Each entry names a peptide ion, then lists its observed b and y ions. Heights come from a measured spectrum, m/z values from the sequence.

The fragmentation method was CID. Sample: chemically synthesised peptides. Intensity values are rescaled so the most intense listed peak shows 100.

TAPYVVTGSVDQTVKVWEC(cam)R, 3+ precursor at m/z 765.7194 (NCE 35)
232.600 (1) "y3(2+)"
270.145 (2) "b3"
335.150 (4) "y2"
375.174 (2) "y5(2+)"
433.208 (4) "b4"
439.221 (4) "y6(2+)"
464.192 (4) "y3"
532.277 (11) "b5"
539.279 (3) "y8(2+)"
603.308 (4) "y9(2+)"
631.345 (11) "b6"
650.271 (5) "y4"
660.822 (7) "y10(2+)"
710.356 (29) "y11(2+)"
732.393 (23) "b7"
749.340 (12) "y5"
753.872 (24) "y12(2+)"
782.383 (61) "y13(2+)"
789.414 (4) "b8"
823.443 (7) "b16(2+)"
876.446 (5) "b9"
877.435 (3) "y6"
882.441 (100) "y15(2+)"
916.483 (11) "b17(2+)"
931.975 (36) "y16(2+)"
975.515 (5) "b10"
976.503 (4) "y7"
981.004 (2) "b18(2+)"
1061.020 (2) "b19(2+)"
1077.551 (1) "y8"
1090.542 (2) "b11"
1097.552 (2) "y19(2+)"
1205.609 (1) "y9"
1218.600 (1) "b12"
1319.648 (1) "b13"
1320.636 (1) "y10"
1419.705 (1) "y11"

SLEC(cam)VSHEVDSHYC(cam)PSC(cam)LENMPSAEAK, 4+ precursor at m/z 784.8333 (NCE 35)
253.134 (1) "y5(2+)"
301.661 (5) "y6(2+)"
330.166 (1) "b3"
347.193 (1) "y3"
367.181 (3) "y7(2+)"
407.182 (1) "b7(2+)"
418.230 (2) "y4"
424.203 (4) "y8(2+)"
471.703 (1) "b8(2+)"
488.724 (2) "y9(2+)"
490.197 (1) "b4"
505.262 (4) "y5"
515.221 (1) "b13(3+)"
521.237 (1) "b9(2+)"
545.266 (3) "y10(2+)"
568.564 (3) "b14(3+)"
578.751 (2) "b10(2+)"
589.265 (1) "b5"
600.915 (5) "b15(3+)"
602.314 (100) "y6"
622.267 (2) "b11(2+)"
625.281 (4) "y11(2+)"
629.926 (14) "b16(3+)"
660.946 (2) "y17(3+)"
676.297 (2) "b6"
683.270 (4) "b17(3+)"
690.796 (14) "b12(2+)"
699.289 (4) "y18(3+)"
717.324 (2) "y13(2+)"
733.355 (14) "y7"
763.979 (12) "b19(3+)"
772.328 (7) "b13(2+)"
813.356 (1) "b7"
821.012 (1) "y21(3+)"
847.398 (72) "y8"
850.023 (3) "y22(3+)"
852.343 (40) "b14(2+)"
878.024 (3) "b22(3+)"
878.871 (3) "y15(2+)"
883.046 (2) "y23(3+)"
900.869 (3) "b15(2+)"
930.714 (1) "b24(3+)"
936.389 (5) "y24(3+)"
942.399 (2) "b8"
944.385 (19) "b16(2+)"
947.400 (1) "y16(2+)"
973.728 (6) "b25(3+)"
976.440 (16) "y9"
979.403 (26) "y25(3+)"
990.916 (1) "y17(2+)"
1024.401 (51) "b17(2+)"
1041.467 (2) "b9"
1048.430 (2) "y18(2+)"
1080.943 (28) "b18(2+)"
1089.525 (5) "y10"
1097.964 (1) "y19(2+)"
1145.464 (19) "b19(2+)"
1156.494 (2) "b10"
1162.485 (1) "y20(2+)"
1202.486 (24) "b20(2+)"
1249.555 (1) "y11"
1268.006 (13) "b21(2+)"
1316.532 (1) "b22(2+)"
1324.065 (1) "y23(2+)"
1468.601 (1) "y25(2+)"
1703.679 (1) "b14"

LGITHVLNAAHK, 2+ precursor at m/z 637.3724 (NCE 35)
284.172 (16) "y2"
284.197 (16) "b3"
311.190 (1) "b6(2+)"
327.190 (1) "y6(2+)"
355.209 (9) "y3"
385.245 (9) "b4"
426.246 (31) "y4"
445.254 (32) "y8(2+)"
460.272 (4) "b9(2+)"
495.778 (82) "y9(2+)"
495.790 (82) "b10(2+)"
522.303 (38) "b5"
540.289 (41) "y5"
552.320 (24) "y10(2+)"
564.320 (56) "b11(2+)"
580.830 (30) "y11(2+)"
621.372 (88) "b6"
653.373 (90) "y6"
734.456 (39) "b7"
752.441 (80) "y7"
848.499 (14) "b8"
889.500 (69) "y8"
919.536 (19) "b9"
990.548 (100) "y9"
990.573 (100) "b10"
1103.632 (1) "y10"
1127.632 (20) "b11"
1160.653 (1) "y11"

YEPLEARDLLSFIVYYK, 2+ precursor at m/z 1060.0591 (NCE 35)
310.176 (4) "y2"
390.166 (1) "b3"
473.239 (19) "y3"
503.250 (1) "b4"
516.792 (1) "y8(2+)"
544.275 (2) "b9(2+)"
572.308 (14) "y4"
573.334 (2) "y9(2+)"
600.817 (1) "b10(2+)"
632.293 (2) "b5"
644.333 (3) "b11(2+)"
685.392 (7) "y5"
703.330 (2) "b6"
708.898 (11) "y11(2+)"
717.867 (11) "b12(2+)"
744.417 (10) "y12(2+)"
774.409 (8) "b13(2+)"
808.938 (1) "y13(2+)"
823.943 (5) "b14(2+)"
832.460 (7) "y6"
859.431 (8) "b7"
865.480 (1) "y14(2+)"
905.475 (7) "b15(2+)"
914.006 (100) "y15(2+)"
919.492 (13) "y7"
974.458 (13) "b8"
978.527 (5) "y16(2+)"
987.006 (2) "b16(2+)"
1032.576 (7) "y8"
1087.542 (6) "b9"
1145.661 (9) "y9"
1200.626 (23) "b10"
1260.688 (4) "y10"
1287.658 (10) "b11"
1416.789 (4) "y11"
1434.726 (20) "b12"
1487.826 (9) "y12"
1547.810 (30) "b13"
1616.868 (2) "y13"
1646.879 (54) "b14"
1729.952 (1) "y14"
1809.942 (29) "b15"
1827.005 (3) "y15"
1956.048 (1) "y16"
1973.005 (7) "b16"

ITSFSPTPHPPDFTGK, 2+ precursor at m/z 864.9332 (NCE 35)
302.171 (1) "b3"
305.182 (2) "y3"
449.239 (2) "b4"
449.725 (2) "y8(2+)"
452.250 (20) "y4"
498.251 (3) "y9(2+)"
533.272 (1) "b10(2+)"
536.271 (5) "b5"
548.775 (2) "y10(2+)"
567.277 (3) "y5"
581.798 (1) "b11(2+)"
597.301 (7) "y11(2+)"
633.324 (7) "b6"
639.312 (1) "b12(2+)"
640.817 (17) "y12(2+)"
664.330 (9) "y6"
712.846 (1) "b13(2+)"
714.351 (12) "y13(2+)"
734.372 (4) "b7"
757.867 (43) "y14(2+)"
761.383 (100) "y7"
763.370 (3) "b14(2+)"
791.880 (4) "b15(2+)"
808.391 (19) "y15(2+)"
831.425 (1) "b8"
898.442 (6) "y8"
968.484 (63) "b9"
995.495 (41) "y9"
1065.536 (6) "b10"
1096.542 (5) "y10"
1162.589 (1) "b11"
1193.595 (81) "y11"
1277.616 (30) "b12"
1280.627 (30) "y12"
1424.684 (8) "b13"
1427.695 (4) "y13"
1514.727 (6) "y14"
1525.732 (4) "b14"
1582.754 (4) "b15"
1615.775 (1) "y15"

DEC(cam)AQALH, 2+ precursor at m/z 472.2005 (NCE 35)
156.077 (48) "y1"
245.077 (31) "b2"
269.161 (19) "y2"
270.150 (8) "y5(2+)"
340.198 (51) "y3"
405.107 (46) "b3"
414.687 (39) "y7(2+)"
468.257 (1) "y4"
476.145 (30) "b4"
539.294 (86) "y5"
604.203 (20) "b5"
675.240 (9) "b6"
699.324 (100) "y6"
788.324 (19) "b7"
828.367 (4) "y7"

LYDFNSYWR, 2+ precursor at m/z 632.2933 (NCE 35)
277.155 (20) "b2"
361.198 (16) "y2"
363.172 (1) "y5(2+)"
392.182 (20) "b3"
436.706 (1) "y6(2+)"
494.220 (2) "y7(2+)"
524.262 (15) "y3"
539.250 (6) "b4"
575.751 (9) "y8(2+)"
611.294 (23) "y4"
653.293 (6) "b5"
725.337 (29) "y5"
740.325 (4) "b6"
872.405 (28) "y6"
903.388 (4) "b7"
987.432 (100) "y7"
1089.468 (3) "b8"
1150.495 (7) "y8"

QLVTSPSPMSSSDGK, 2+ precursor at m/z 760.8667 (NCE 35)
242.150 (6) "b2"
319.161 (3) "y3"
341.218 (14) "b3"
356.153 (3) "y7(2+)"
406.193 (6) "y4"
442.266 (7) "b4"
448.195 (4) "y9(2+)"
493.225 (11) "y5"
496.721 (12) "y10(2+)"
529.298 (17) "b5"
540.237 (7) "y11(2+)"
580.257 (12) "y6"
590.761 (12) "y12(2+)"
626.351 (5) "b6"
640.295 (13) "y13(2+)"
696.837 (14) "y14(2+)"
711.298 (7) "y7"
713.383 (11) "b7"
808.351 (23) "y8"
810.436 (5) "b8"
895.383 (8) "y9"
941.476 (3) "b9"
992.435 (100) "y10"
1028.508 (4) "b10"
1079.467 (34) "y11"
1115.540 (4) "b11"
1180.515 (45) "y12"
1202.572 (2) "b12"
1279.583 (20) "y13"
1317.599 (5) "b13"
1374.621 (5) "b14"
1392.667 (2) "y14"

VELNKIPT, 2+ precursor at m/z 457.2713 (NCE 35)
217.118 (66) "y2"
229.118 (39) "b2"
330.202 (3) "y3"
342.202 (7) "b3"
343.216 (5) "y6(2+)"
349.216 (1) "b6(2+)"
397.742 (9) "b7(2+)"
407.737 (1) "y7(2+)"
456.245 (1) "b4"
458.297 (1) "y4"
572.340 (14) "y5"
584.340 (16) "b5"
685.424 (59) "y6"
697.424 (100) "b6"
794.477 (1) "b7"
814.467 (2) "y7"

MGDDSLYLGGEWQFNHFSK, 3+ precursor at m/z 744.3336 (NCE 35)
234.145 (1) "y2"
259.640 (1) "y4(2+)"
304.096 (3) "b3"
381.213 (1) "y3"
390.195 (2) "y6(2+)"
419.123 (8) "b4"
454.225 (2) "y7(2+)"
506.155 (3) "b5"
518.272 (5) "y4"
547.264 (4) "y8(2+)"
611.786 (2) "y9(2+)"
619.239 (26) "b6"
632.315 (5) "y5"
640.296 (5) "y10(2+)"
668.807 (32) "y11(2+)"
725.349 (27) "y12(2+)"
779.383 (3) "y6"
782.303 (4) "b7"
806.881 (68) "y13(2+)"
895.387 (5) "b8"
906.939 (28) "y15(2+)"
907.442 (26) "y7"
925.894 (3) "b16(2+)"
952.408 (2) "b9"
964.452 (23) "y16(2+)"
999.428 (2) "b17(2+)"
1009.430 (1) "b10"
1021.966 (34) "y17(2+)"
1042.944 (3) "b18(2+)"
1050.477 (100) "y18(2+)"
1093.521 (2) "y8"
1138.472 (2) "b11"
1222.564 (1) "y9"
1279.585 (1) "y10"
1324.551 (1) "b12"
1336.607 (1) "y11"
1452.610 (1) "b13"

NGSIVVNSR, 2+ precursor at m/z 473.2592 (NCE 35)
172.072 (8) "b2"
175.119 (2) "y1"
238.135 (1) "y4(2+)"
259.104 (14) "b3"
262.151 (4) "y2"
287.669 (1) "y5(2+)"
344.211 (3) "y6(2+)"
372.188 (27) "b4"
376.194 (22) "y3"
387.727 (2) "y7(2+)"
416.238 (3) "y8(2+)"
471.256 (1) "b5"
475.262 (2) "y4"
570.325 (10) "b6"
574.331 (100) "y5"
684.367 (2) "b7"
687.415 (48) "y6"
771.400 (1) "b8"
774.447 (10) "y7"
831.468 (1) "y8"

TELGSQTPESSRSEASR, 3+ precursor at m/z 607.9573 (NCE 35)
175.119 (1) "y1"
231.098 (18) "b2"
262.151 (1) "y2"
275.135 (1) "y5(2+)"
333.188 (1) "y3"
344.182 (6) "b3"
353.186 (1) "y6(2+)"
396.702 (1) "y7(2+)"
401.203 (1) "b4"
440.218 (3) "y8(2+)"
488.235 (2) "b5"
504.739 (1) "y9(2+)"
549.263 (1) "y5"
553.265 (20) "y10(2+)"
603.789 (1) "y11(2+)"
616.294 (1) "b6"
637.305 (1) "b12(2+)"
667.818 (9) "y12(2+)"
680.821 (1) "b13(2+)"
705.364 (1) "y6"
711.334 (14) "y13(2+)"
717.341 (2) "b7"
739.845 (55) "y14(2+)"
745.342 (1) "b14(2+)"
780.860 (1) "b15(2+)"
796.387 (100) "y15(2+)"
814.394 (1) "b8"
824.376 (1) "b16(2+)"
860.908 (1) "y16(2+)"
879.428 (1) "y8"
943.437 (1) "b9"
1008.470 (1) "y9"
1030.469 (1) "b10"
1117.501 (1) "b11"

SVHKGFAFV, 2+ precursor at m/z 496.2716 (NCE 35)
187.108 (4) "b2"
255.145 (1) "b5(2+)"
265.155 (11) "y2"
324.167 (4) "b3"
334.692 (1) "y6(2+)"
336.192 (2) "y3"
364.198 (2) "b7(2+)"
403.221 (100) "y7(2+)"
437.732 (84) "b8(2+)"
452.262 (4) "b4"
483.260 (1) "y4"
509.283 (1) "b5"
540.282 (1) "y5"
656.352 (6) "b6"
668.377 (11) "y6"
727.389 (14) "b7"
805.436 (19) "y7"
874.457 (7) "b8"
904.504 (1) "y8"

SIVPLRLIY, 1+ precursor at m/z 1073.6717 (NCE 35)
300.192 (1) "b3"
397.245 (2) "b4"
408.249 (1) "y3"
510.329 (2) "b5"
564.350 (8) "y4"
666.430 (68) "b6"
677.434 (2) "y5"
774.487 (40) "y6"
779.514 (48) "b7"
873.556 (10) "y7"
892.598 (100) "b8"
986.640 (3) "y8"